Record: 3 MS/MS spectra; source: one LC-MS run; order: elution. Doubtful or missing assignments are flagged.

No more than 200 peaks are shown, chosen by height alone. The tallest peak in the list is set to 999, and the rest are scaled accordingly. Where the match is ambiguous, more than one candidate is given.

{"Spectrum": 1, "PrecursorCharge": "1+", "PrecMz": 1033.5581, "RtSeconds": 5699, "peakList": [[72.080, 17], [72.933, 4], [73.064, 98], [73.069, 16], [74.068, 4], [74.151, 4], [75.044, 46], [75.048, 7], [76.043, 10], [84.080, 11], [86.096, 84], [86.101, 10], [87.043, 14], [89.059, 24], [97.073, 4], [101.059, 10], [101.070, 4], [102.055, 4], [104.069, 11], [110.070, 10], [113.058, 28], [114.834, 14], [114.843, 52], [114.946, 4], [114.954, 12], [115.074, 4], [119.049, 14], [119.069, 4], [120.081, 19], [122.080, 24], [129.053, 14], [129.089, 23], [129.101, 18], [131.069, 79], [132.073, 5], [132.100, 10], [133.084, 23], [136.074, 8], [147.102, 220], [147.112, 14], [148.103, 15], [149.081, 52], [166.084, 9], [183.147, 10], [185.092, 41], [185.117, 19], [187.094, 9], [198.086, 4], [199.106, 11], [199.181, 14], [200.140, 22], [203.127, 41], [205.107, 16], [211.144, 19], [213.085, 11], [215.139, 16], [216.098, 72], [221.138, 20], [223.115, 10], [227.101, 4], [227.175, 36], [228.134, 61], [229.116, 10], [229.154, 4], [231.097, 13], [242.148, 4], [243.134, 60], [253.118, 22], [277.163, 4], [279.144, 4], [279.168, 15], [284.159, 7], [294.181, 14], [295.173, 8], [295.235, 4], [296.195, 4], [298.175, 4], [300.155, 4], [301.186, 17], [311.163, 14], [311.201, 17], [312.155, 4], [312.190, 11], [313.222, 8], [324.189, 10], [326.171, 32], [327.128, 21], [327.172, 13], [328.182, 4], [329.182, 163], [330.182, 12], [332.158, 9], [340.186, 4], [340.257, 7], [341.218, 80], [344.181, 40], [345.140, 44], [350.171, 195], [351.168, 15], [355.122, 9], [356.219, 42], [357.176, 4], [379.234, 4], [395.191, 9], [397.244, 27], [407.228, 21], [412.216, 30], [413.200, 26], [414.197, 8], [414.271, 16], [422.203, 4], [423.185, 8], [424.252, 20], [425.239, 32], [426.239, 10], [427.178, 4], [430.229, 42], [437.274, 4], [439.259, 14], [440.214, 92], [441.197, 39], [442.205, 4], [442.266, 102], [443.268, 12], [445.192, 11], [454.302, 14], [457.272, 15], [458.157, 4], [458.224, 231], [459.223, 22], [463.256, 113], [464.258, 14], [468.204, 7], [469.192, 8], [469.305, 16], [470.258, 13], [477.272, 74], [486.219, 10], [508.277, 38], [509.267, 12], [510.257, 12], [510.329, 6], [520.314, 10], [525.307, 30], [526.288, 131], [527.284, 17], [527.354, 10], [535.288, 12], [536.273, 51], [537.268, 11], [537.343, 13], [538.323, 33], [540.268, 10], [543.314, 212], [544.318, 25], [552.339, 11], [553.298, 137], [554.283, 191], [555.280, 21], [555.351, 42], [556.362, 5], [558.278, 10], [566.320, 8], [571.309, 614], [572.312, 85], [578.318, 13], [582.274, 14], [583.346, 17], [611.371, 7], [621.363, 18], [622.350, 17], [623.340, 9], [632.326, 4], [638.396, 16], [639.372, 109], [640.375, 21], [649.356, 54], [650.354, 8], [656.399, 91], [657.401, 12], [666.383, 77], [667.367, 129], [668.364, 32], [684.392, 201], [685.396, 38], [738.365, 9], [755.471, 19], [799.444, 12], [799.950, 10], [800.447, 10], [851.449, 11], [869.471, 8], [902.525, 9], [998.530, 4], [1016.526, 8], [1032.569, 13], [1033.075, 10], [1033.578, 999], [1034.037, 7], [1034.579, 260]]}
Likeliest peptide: LETNIIPSF
How sure: high, 85%
Alternatives: TENIIIPFS - very low, 10%
More than one peptide fits the precursor and some of the fragments.
PTMs: none
Elemental formula: C48H76N10O15
Bond coverage: 7 of 8
Order not shown by the fragments: L1-E2
Peak assignments, assuming the first:
y1 +F: 166.084
y2 +S: 253.118
y3 +P: 350.171
y4 +I: 463.256
b2 +LE: 243.134
b3 +T: 344.181
b4 +N: 458.224
b5 +I: 571.309
b6 +I: 684.392
y3-H2O: 332.158
b4-H2O: 440.214
b4-NH3: 441.197
b5-H2O: 553.298
b5-NH3: 554.283
b6-H2O: 666.383
b6-NH3: 667.367
b8-NH3: 851.449
a2: 215.139
a4: 430.229
a5: 543.314
a6: 656.399
prec-NH3: 1016.526
int PS: 185.092
int TN-H2O: 198.086
int II-CO: 199.181
int NI-CO: 200.140
int IP: 211.144
int TN: 216.098
int II: 227.175
int NI: 228.134
int ET: 231.097
int IPS: 298.175
int ETN-H2O: 327.128
int TNI: 329.182
int NII: 341.218
int ETN: 345.140
int TNII: 442.266
L/I immonium: 86.096
E immonium: 102.055
F immonium: 120.081
int TNI isotope: 330.182
int TNII isotope: 443.268
y4 isotope: 464.258
a5 isotope: 544.318
b5 isotope: 572.312
a6 isotope: 657.401
b6-NH3 isotope: 668.364
b6 isotope: 685.396

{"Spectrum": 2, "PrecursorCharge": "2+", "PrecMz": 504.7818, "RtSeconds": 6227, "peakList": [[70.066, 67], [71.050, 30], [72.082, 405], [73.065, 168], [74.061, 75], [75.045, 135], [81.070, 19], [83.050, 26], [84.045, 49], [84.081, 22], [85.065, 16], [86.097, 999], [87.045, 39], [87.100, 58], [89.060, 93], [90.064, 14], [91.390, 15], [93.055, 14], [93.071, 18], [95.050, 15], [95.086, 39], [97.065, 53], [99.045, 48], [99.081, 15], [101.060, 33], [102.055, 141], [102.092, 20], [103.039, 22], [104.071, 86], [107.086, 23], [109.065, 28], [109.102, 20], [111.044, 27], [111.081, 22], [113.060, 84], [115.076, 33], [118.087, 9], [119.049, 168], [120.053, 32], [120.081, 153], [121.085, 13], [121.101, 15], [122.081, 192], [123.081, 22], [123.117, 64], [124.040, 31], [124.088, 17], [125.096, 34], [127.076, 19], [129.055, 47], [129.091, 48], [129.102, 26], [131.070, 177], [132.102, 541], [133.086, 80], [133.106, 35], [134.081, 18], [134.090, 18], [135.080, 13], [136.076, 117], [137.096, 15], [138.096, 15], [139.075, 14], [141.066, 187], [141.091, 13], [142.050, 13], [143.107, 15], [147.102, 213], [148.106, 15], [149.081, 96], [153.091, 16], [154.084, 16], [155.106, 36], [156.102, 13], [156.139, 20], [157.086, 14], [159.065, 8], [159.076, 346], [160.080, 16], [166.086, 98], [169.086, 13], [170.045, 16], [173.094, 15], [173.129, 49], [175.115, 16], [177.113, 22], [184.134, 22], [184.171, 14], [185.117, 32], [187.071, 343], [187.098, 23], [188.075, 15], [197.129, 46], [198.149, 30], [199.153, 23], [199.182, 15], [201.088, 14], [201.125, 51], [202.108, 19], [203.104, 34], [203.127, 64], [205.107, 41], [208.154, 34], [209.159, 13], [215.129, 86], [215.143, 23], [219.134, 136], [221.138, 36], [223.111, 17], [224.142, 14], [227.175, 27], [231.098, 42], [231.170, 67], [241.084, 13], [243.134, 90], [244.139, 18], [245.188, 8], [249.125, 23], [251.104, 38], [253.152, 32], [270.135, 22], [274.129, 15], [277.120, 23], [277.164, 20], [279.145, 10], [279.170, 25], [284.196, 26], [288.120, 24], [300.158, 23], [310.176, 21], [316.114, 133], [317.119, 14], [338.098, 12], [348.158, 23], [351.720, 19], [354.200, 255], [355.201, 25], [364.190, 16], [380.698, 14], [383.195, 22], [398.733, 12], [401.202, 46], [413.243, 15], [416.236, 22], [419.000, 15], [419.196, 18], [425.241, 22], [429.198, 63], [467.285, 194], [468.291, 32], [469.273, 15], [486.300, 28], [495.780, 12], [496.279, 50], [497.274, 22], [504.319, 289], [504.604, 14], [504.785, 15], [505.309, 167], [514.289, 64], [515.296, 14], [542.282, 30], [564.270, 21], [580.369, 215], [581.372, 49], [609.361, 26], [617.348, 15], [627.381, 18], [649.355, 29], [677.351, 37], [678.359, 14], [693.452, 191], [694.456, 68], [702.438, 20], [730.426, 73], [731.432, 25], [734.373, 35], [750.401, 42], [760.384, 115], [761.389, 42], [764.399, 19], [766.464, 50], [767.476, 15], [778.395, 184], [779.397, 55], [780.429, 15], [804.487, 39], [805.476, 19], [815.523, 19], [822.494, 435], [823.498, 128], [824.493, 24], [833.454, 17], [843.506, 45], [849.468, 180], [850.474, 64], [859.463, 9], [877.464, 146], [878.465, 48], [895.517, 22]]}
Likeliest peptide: TEGLLIYSL
How sure: high, 90%
PTMs: none
Elemental formula: C47H77N9O15
Bond coverage: 6 of 8
Order not shown by the fragments: T1-E2, I6-Y7
Peak assignments:
y1 +L: 132.102
y2 +S: 219.134
b2 +TE: 231.098
b3 +G: 288.120
b4 +L: 401.202
b5 +L: 514.289
b8 +IYS: 877.464
y2-H2O: 201.125
y3-H2O: 364.190
b4-H2O: 383.195
b6-H2O: 609.361
b8-H2O: 859.463
a1: 74.061
a2: 203.104
a8: 849.468
prec-H2O²⁺: 495.780
prec²⁺: 504.785
int GLL: 284.196
int EGL: 300.158
int EGLL: 413.243
E-H2O immonium: 84.045
L/I immonium: 86.097
E immonium: 102.055
Y immonium: 136.076
L/I immonium isotope: 87.100
y1 isotope: 133.106
b5 isotope: 515.296
a8 isotope: 850.474
b8 isotope: 878.465

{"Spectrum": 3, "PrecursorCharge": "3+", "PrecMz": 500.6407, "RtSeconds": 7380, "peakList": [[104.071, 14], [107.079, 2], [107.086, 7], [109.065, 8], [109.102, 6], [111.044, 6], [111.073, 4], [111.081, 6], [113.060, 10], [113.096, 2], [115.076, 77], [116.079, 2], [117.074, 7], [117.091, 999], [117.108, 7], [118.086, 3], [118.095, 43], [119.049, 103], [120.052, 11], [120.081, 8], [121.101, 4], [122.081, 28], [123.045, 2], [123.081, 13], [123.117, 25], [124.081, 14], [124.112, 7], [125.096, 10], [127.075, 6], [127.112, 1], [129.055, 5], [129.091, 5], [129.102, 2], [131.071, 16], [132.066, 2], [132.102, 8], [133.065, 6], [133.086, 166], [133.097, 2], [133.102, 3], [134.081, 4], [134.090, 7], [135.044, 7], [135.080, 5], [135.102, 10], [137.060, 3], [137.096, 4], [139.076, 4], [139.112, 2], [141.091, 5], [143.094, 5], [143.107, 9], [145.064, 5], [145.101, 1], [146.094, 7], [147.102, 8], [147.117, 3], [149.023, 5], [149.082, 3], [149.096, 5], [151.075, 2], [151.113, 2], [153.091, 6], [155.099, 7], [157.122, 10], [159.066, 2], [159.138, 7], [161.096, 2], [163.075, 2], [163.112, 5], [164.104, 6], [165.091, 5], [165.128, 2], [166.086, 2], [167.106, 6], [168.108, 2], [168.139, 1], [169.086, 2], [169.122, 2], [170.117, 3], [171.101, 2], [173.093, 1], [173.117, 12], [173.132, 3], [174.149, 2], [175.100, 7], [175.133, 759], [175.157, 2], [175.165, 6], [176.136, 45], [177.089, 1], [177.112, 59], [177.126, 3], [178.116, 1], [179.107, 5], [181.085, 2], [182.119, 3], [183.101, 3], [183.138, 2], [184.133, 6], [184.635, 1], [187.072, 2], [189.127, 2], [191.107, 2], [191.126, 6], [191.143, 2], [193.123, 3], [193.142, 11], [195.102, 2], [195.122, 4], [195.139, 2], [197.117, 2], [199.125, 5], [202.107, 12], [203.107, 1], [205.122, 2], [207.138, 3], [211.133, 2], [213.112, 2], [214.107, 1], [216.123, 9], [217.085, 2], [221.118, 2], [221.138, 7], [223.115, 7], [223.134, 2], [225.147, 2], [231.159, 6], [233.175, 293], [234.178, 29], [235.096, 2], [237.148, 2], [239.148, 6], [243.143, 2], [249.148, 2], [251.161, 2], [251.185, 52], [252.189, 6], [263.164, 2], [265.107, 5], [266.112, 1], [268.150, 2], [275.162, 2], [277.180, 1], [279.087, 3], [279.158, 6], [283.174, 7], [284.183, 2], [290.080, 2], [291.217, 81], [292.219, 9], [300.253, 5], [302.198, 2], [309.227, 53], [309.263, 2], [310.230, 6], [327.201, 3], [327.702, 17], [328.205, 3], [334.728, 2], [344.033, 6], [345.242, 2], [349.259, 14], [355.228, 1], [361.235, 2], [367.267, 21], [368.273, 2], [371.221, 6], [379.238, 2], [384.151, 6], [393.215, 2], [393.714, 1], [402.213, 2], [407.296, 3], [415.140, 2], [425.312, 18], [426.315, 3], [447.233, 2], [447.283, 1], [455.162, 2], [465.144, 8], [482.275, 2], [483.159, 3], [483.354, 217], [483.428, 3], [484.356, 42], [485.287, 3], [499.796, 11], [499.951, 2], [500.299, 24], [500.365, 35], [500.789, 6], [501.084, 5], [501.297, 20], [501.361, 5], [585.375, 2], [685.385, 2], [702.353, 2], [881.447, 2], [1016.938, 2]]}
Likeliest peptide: not identified

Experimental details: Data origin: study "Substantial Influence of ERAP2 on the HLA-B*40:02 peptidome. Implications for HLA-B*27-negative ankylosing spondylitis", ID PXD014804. Sample organism: Homo sapiens. Experimental condition: strain: HMy2.C1R transfected with HLA-B*40:02; material: B lymphoblastoid cells; extract: HLA class I-bound peptides (W6/32 immunoaffinity, acid elution). No protease was used to prepare these peptides. Run on Q Exactive, fragmented with HCD.